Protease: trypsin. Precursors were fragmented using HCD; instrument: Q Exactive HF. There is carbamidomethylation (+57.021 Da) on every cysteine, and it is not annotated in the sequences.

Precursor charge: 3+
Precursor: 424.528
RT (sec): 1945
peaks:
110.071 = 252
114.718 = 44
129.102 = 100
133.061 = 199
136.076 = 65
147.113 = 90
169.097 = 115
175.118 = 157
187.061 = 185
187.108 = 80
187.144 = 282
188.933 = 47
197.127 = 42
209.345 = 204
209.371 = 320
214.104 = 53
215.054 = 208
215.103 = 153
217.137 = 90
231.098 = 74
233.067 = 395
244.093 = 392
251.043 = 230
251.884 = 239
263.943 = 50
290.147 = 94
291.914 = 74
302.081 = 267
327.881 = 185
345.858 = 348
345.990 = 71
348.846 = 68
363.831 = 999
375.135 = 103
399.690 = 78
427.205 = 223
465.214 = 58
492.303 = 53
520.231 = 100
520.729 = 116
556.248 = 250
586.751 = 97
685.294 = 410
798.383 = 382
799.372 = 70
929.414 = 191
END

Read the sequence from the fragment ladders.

The precursor ion at m/z 424.528 carries charge 3+, so its neutral mass is 1270.562 Da.

y ladder (C-terminus first), start = water + proton (19.018):
y1 175.118: +156.100 = R
y2 290.147: +115.029 = D
y3 427.205: +137.058 = H
y4 556.248: +129.043 = E
y5 685.294: +129.046 = E
y6 798.383: +113.089 = L/I
y7 929.414: +131.031 = M
Gap between the last y ion and the whole peptide (MH+): 342.16 = a gap (residues unknown)

From these steps alone: [342.16 Da]MLEEHDR. Any L could be I.

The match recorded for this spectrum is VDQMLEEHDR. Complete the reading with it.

- VDQ: calculated 342.154, observed 342.16
Whole peptide: calculated 1270.561 Da, measured 1270.562.

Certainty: 0.99
Ions assigned: [(110.07, "imm H"), (175.12, "y1"), (187.11, "a2"), (214.10, "y3²⁺"), (215.10, "b2"), (290.15, "y2"), (375.14, "internal DQM"), (399.69, "y6²⁺"), (427.21, "y3"), (465.21, "y7²⁺"), (520.23, "y8-H2O²⁺"), (520.73, "y8-NH3²⁺"), (556.25, "y4"), (586.75, "y9²⁺"), (685.29, "y5"), (798.38, "y6"), (929.41, "y7")]